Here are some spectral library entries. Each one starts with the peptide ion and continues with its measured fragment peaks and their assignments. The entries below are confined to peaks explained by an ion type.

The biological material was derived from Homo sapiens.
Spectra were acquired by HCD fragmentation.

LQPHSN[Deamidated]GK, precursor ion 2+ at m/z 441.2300
70.066	10	immonium P
84.045	3	immonium Q-NH3
84.081	17	immonium K-NH3
86.097	90	immonium L/I
101.071	2	immonium Q
101.108	2	immonium K
110.072	6	immonium H
129.102	20	y1-H2O
130.086	4	y1-NH3
147.113	16	y1
204.134	11	y2
214.155	5	a2
225.123	20	b2-NH3
235.119	10	int. PH
242.150	44	b2
272.129	3	y5++
311.651	2	y6-H2O++
319.162	2	y3
320.656	25	y6++
322.150	2	int. PHS
375.680	6	y7-H2O++
376.172	8	y7-NH3++
388.181	3	y4-H2O
406.194	18	y4
437.178	13	int. PHSN[Deamidated]
525.240	2	y5-H2O
543.251	8	y5
622.294	13	y6-H2O
640.304	100	y6
751.334	2	y7-NH3
Chance of being right: 0.99

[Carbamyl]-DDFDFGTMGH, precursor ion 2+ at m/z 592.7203
104.053	2	immonium M
110.072	12	immonium H
120.081	100	immonium F
131.045	22	a1
156.077	46	y1
159.040	39	b1
195.087	3	y2-H2O
213.098	45	y2
235.107	19	int. DF-CO
256.056	2	b2-H2O
263.102	18	int. DF
274.067	24	b2
306.145	2	int. FGT
344.138	21	y3
378.128	15	int. DFD
393.140	4	a3
403.123	3	b3-H2O
421.135	5	b3
445.187	6	y4
484.197	10	y5-H2O
502.207	23	y5
536.161	3	b4
631.265	5	y6-H2O
649.275	21	y6
746.291	5	y7-H2O
764.303	22	y7
911.369	2	y8
1026.396	2	y9
Chance of being right: 0.99

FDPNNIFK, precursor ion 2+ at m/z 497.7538
120.081	100	immonium F
129.103	17	y1-H2O
130.087	12	y1-NH3
147.113	14	y1
200.139	3	int. NI-CO
212.103	20	int. PN
228.135	5	int. NI
229.094	7	int. NN
235.108	40	a2
263.103	17	b2
276.171	3	y2-H2O
294.182	18	y2
326.147	41	int. PNN
342.178	8	int. NNI
358.194	4	y6-NH3++
366.706	29	y6++
407.265	6	y3
439.231	25	int. PNNI
521.309	12	y4
586.302	7	int. PNNIF
618.328	5	y5-NH3
635.353	23	y5
715.384	6	y6-NH3
732.405	71	y6
847.432	4	y7
Chance of being right: 0.99

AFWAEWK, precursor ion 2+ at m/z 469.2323
120.081	100	immonium F
129.102	7	y1-H2O
130.086	4	y1-NH3
147.113	9	y1
159.092	64	immonium W
191.118	97	a2
219.113	13	b2
230.128	4	int. WA-CO
258.124	11	int. WA
306.159	7	int. FW-CO
315.180	3	y2-H2O
316.165	5	y2-NH3
333.192	57	y2
334.154	4	int. FW
351.665	8	y5-NH3++
360.180	3	y5++
387.165	26	int. WAE
405.193	3	b3
444.224	19	y3-H2O
462.235	12	y3
533.272	44	y4
573.244	7	int. WAEW
702.332	3	y5-NH3
719.351	81	y5
866.422	5	y6
Chance of being right: 0.99